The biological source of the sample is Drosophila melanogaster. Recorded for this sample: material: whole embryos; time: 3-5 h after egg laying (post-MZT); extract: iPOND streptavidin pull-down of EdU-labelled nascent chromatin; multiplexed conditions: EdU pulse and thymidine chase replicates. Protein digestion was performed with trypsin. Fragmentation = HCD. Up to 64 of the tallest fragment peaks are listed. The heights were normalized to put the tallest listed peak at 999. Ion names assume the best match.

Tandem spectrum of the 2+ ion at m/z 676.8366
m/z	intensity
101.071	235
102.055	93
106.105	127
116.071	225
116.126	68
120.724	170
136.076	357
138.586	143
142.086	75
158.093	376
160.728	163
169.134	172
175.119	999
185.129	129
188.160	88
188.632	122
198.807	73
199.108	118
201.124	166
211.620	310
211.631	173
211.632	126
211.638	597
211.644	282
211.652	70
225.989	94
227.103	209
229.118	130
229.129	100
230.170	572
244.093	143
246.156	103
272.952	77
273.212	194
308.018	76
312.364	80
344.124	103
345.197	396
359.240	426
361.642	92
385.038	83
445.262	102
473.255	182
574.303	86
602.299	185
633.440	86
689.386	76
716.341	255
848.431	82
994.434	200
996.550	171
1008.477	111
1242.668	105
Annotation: 175.119 y1 +R; 246.156 y2 +A; 359.240 y3 +L; 1008.477 y8; 345.197 b1 +[+229.1629]-D; 473.255 b2 +Q; 602.299 b3 +E; 716.341 b4 +N; 994.434 b6 +YD; 158.093 y1-NH3; 229.129 y2-NH3; 445.262 a2; 574.303 a3; 101.071 immonium Q; 102.055 immonium E; 136.076 immonium Y; 230.170 whole tag
Call: [+229.1629]-DQENYDLAR, near certain
Formula: C54[13C]4H90N15[15N]O21; Precursor error: +1.1 ppm; Intensity explained: 48%; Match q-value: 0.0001; Source protein: Transcription factor E2F2 (E2f2, O77051); Measured neutral mass: 1351.659 Da; Stretches of unproven order: Y5-D6